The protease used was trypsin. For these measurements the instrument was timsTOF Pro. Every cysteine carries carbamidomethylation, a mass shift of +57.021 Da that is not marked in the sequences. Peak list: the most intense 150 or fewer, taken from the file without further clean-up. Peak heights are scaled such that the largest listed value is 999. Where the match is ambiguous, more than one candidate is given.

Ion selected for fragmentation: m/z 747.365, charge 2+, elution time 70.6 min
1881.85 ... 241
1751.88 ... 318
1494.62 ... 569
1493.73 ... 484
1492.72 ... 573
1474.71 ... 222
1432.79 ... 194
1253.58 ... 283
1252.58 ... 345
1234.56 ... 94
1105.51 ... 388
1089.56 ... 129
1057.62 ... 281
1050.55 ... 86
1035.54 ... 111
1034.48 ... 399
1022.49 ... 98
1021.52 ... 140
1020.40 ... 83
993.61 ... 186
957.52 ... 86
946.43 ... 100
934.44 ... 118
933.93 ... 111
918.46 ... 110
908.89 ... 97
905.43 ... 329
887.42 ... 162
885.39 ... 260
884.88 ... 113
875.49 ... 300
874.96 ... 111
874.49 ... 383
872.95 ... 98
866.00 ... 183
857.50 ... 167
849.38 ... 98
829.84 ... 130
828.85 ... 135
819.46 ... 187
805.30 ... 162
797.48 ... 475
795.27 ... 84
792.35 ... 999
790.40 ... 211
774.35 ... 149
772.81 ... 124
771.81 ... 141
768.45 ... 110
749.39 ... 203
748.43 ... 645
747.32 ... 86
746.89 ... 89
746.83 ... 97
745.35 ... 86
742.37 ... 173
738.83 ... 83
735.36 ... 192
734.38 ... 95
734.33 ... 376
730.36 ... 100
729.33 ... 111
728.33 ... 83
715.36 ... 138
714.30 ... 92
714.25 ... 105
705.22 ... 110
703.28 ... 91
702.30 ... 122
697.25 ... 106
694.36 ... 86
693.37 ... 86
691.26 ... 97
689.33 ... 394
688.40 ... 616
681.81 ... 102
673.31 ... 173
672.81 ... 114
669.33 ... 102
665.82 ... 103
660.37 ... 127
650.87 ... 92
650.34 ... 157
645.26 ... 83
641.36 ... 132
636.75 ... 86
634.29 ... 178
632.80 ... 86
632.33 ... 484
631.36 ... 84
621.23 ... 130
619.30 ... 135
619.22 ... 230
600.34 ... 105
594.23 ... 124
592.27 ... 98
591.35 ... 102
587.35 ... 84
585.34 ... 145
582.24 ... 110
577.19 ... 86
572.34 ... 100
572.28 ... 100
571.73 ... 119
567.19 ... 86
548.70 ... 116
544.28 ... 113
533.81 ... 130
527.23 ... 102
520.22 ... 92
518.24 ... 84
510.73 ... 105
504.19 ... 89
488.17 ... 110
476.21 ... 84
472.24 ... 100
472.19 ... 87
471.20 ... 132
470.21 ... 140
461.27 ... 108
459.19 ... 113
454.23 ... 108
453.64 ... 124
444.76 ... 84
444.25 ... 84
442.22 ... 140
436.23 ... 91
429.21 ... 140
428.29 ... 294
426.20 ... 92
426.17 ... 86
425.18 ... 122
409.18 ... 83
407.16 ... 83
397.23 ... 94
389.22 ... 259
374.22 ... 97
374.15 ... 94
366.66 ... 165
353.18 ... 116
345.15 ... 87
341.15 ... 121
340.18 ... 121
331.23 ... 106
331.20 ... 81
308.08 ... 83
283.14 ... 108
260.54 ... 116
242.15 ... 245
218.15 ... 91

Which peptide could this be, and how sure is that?
LQFAEIGTDWDAK
Probability correct: 0.99

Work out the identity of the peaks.
792.35  y7
1493.73  parent
1034.48  y9
1105.51  y10
1252.58  y11
905.43  y8
1253.58  y11 13C
389.22  b3
242.15  b2
742.37  b7-NH3
887.42  y8-H2O
774.35  y7-H2O
681.81  y12-H2O^2
1234.56  y11-H2O
476.21  int. QFAE

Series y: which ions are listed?
y7, y8, y9, y10 and y11.

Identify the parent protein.
Xylosyltransferase 1 (LOC113043299, A0A6P6JD39, Carassius auratus), residues 699 to 711 (shared; other genes: 16).

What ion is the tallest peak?
Peak at m/z 792.35, assigned y7: the last 7 residues (GTDWDAK), charge 1+.

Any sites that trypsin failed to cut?
No missed cleavages.